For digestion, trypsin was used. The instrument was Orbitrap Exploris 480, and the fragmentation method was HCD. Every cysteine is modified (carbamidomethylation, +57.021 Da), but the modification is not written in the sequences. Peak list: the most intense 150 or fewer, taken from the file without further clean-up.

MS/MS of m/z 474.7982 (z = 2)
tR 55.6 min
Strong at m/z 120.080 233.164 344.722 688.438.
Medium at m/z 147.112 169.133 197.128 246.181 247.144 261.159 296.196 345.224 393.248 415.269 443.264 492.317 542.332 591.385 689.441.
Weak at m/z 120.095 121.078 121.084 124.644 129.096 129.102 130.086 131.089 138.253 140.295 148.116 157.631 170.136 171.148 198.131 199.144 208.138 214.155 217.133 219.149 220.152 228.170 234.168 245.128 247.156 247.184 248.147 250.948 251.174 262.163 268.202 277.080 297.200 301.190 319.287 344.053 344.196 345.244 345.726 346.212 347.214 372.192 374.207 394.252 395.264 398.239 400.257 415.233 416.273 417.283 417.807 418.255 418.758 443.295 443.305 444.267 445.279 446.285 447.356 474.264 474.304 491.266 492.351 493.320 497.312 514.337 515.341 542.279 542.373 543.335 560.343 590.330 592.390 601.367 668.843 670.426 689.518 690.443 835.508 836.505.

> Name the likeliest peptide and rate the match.
1. LFPVVFVK (99%)

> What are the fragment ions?
imm(F) = 120.080; a2 = 233.164; y6 = 688.438; y6^2+ = 344.722; int. FPVV = 443.264; y5^2+ = 296.196; y4 = 492.317; int. PV-28 = 169.133; int. PV = 197.128; y3 = 393.248; y6 M+1 = 689.441; y5 = 591.385; y1 = 147.112; y6^2+ M+1 = 345.224; int. VF = 247.144; int. PVVFV = 542.332; y2 = 246.181; b2 = 261.159; y1-18 = 129.102; a2 M+1 = 234.168; y1-17 = 130.086; int. VVF = 346.212; int. FPVV M+1 = 444.267; y4 M+1 = 493.320; imm(F) M+1 = 121.084; int. VF-28 = 219.149; y5 M+1 = 592.390; y3 M+1 = 394.252; int. FPV = 344.196; int. PVVFV M+1 = 543.335; y7 = 835.508; int. PV-28 M+1 = 170.136; int. PV M+1 = 198.131; int. VV = 199.144; y2-18 = 228.170; int. VVFV = 445.279; y7^2+ = 418.255; int. FP = 245.128; b2 M+1 = 262.163; int. VVF M+1 = 347.214; y6 M+2 = 690.443; y7 M+1 = 836.505; y7^2+ M+1 = 418.758; y2 M+1 = 247.184; int. VF M+1 = 248.147; int. FP-28 = 217.133; y6^2+ M+2 = 345.726; y4-18 = 474.304; y1 M+1 = 148.116; int. VV-28 = 171.148; int. VF-28 M+1 = 220.152; y1-17 M+1 = 131.089; int. VVFV M+1 = 446.285